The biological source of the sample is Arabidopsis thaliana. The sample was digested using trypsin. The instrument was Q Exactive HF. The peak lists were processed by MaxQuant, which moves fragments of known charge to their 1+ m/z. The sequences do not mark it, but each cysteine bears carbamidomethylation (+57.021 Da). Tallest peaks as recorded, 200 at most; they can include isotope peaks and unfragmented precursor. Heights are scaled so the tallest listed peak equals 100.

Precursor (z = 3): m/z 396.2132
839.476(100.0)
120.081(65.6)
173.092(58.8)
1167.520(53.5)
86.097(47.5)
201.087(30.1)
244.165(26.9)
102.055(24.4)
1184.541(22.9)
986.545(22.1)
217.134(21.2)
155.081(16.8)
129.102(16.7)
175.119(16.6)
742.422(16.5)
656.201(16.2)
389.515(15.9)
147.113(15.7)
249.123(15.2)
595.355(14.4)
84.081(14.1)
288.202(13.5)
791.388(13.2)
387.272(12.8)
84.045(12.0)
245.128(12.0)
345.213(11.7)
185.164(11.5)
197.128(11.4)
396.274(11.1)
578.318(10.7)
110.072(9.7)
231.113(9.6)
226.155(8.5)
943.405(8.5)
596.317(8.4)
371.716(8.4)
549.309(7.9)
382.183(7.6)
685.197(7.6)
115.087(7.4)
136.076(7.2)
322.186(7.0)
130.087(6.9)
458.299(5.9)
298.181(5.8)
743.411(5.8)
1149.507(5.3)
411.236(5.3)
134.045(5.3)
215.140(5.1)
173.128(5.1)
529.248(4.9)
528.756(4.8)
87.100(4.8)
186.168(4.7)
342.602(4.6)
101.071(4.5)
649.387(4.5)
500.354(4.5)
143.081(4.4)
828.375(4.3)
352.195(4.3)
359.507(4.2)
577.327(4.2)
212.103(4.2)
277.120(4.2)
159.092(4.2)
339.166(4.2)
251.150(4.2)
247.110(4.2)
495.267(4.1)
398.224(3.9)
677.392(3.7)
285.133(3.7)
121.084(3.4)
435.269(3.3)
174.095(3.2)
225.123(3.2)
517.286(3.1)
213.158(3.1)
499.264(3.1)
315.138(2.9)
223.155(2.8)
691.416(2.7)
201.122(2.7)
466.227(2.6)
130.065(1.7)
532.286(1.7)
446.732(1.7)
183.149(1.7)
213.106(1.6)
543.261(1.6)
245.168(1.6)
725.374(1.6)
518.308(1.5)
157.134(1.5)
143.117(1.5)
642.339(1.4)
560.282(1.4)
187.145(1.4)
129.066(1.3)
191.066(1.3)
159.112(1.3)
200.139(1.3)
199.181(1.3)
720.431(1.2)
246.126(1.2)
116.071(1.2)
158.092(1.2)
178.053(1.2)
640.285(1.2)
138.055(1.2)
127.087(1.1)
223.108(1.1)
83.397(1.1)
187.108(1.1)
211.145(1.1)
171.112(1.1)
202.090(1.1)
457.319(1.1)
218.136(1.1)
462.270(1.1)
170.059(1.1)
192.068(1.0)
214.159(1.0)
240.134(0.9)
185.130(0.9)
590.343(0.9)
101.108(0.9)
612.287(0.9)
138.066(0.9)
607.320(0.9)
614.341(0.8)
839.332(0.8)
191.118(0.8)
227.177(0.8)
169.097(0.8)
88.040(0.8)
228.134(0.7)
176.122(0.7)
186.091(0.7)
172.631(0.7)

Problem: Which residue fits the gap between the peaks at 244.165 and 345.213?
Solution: The gap amounts to 101.048; the matching residue is threonine (T) at residue mass 101.048.

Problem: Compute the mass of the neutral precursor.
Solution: Evaluating 3 × (m/z − 1.00728) gives 1185.618 Da.

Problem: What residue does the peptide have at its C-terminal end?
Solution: Lysine, K.

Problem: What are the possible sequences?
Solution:
  AEFPFHITPK	near certain

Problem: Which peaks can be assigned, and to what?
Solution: [(147.113, "y1"), (244.165, "y2"), (345.213, "y3"), (458.299, "y4"), (595.355, "y5"), (298.181, "y5(2+)"), (742.422, "y6"), (371.716, "y6(2+)"), (839.476, "y7"), (986.545, "y8"), (201.087, "b2"), (129.102, "y1-H2O"), (130.087, "y1-NH3"), (226.155, "y2-H2O"), (411.236, "y7-H2O(2+)"), (173.092, "a2"), (187.145, "int(IT-CO)"), (197.128, "int(IT-H2O)"), (215.140, "int(IT)"), (217.134, "int(FP-CO)"), (223.155, "int(HI-CO)"), (245.128, "int(FP)"), (249.123, "int(EF-CO)"), (251.150, "int(HI)"), (277.120, "int(EF)"), (285.133, "int(FH)"), (352.195, "int(HIT)"), (499.264, "int(FHIT)"), (596.317, "int(PFHIT)"), (84.045, "imm. E-H2O"), (84.081, "imm. K-NH3"), (86.097, "imm. L/I"), (101.108, "imm. K"), (102.055, "imm. E"), (110.072, "imm. H"), (120.081, "imm. F"), (87.100, "imm. L/I M+1"), (121.084, "imm. F M+1"), (174.095, "a2 M+1"), (202.090, "b2 M+1"), (218.136, "int(FP-CO) M+1"), (245.168, "y2 M+1")]

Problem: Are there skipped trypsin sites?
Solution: No, none.